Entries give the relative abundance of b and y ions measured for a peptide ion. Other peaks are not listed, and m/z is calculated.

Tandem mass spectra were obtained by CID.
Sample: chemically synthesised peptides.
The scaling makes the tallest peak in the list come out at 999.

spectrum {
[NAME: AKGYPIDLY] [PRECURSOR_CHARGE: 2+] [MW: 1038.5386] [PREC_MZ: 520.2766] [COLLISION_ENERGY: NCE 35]
mz: 182.081, height: 240, id: y1
mz: 200.139, height: 30, id: b2
mz: 295.165, height: 200, id: y2
mz: 373.198, height: 30, id: b7^2+
mz: 410.192, height: 60, id: y3
mz: 420.224, height: 769, id: b4
mz: 429.740, height: 250, id: b8^2+
mz: 620.329, height: 999, id: y5
mz: 630.361, height: 190, id: b6
mz: 745.388, height: 320, id: b7
mz: 840.414, height: 70, id: y7
mz: 858.472, height: 569, id: b8
}

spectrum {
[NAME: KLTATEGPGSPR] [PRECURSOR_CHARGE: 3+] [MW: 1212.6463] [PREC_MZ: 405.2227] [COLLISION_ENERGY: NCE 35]
mz: 257.143, height: 999, id: y5^2+
mz: 272.172, height: 70, id: y2
mz: 285.653, height: 649, id: y6^2+
mz: 322.684, height: 60, id: b6^2+
mz: 343.234, height: 40, id: b3
mz: 350.175, height: 40, id: y7^2+
mz: 351.195, height: 360, id: b7^2+
mz: 359.204, height: 90, id: y3
mz: 414.271, height: 40, id: b4
mz: 416.225, height: 220, id: y4
mz: 428.232, height: 40, id: b9^2+
mz: 436.217, height: 30, id: y9^2+
mz: 471.748, height: 40, id: b10^2+
mz: 486.741, height: 20, id: y10^2+
mz: 513.278, height: 340, id: y5
mz: 515.319, height: 90, id: b5
mz: 543.283, height: 10, id: y11^2+
mz: 570.299, height: 100, id: y6
mz: 644.361, height: 270, id: b6
mz: 701.383, height: 350, id: b7
}

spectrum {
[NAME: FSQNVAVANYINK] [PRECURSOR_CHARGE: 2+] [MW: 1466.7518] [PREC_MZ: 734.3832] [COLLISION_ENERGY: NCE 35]
mz: 261.156, height: 40, id: y2
mz: 363.166, height: 20, id: b3
mz: 374.240, height: 80, id: y3
mz: 411.229, height: 20, id: y7^2+
mz: 477.209, height: 50, id: b4
mz: 496.282, height: 20, id: y9^2+
mz: 537.303, height: 90, id: y4
mz: 553.304, height: 60, id: y10^2+
mz: 576.278, height: 300, id: b5
mz: 617.333, height: 90, id: y11^2+
mz: 647.315, height: 130, id: b6
mz: 651.346, height: 200, id: y5
mz: 660.849, height: 110, id: y12^2+
mz: 722.383, height: 380, id: y6
mz: 746.383, height: 110, id: b7
mz: 817.420, height: 100, id: b8
mz: 821.452, height: 350, id: y7
mz: 892.489, height: 999, id: y8
mz: 931.463, height: 40, id: b9
mz: 991.557, height: 100, id: y9
mz: 1094.526, height: 40, id: b10
mz: 1105.600, height: 120, id: y10
mz: 1207.611, height: 80, id: b11
mz: 1233.659, height: 10, id: y11
mz: 1320.691, height: 30, id: y12
mz: 1321.654, height: 60, id: b12
}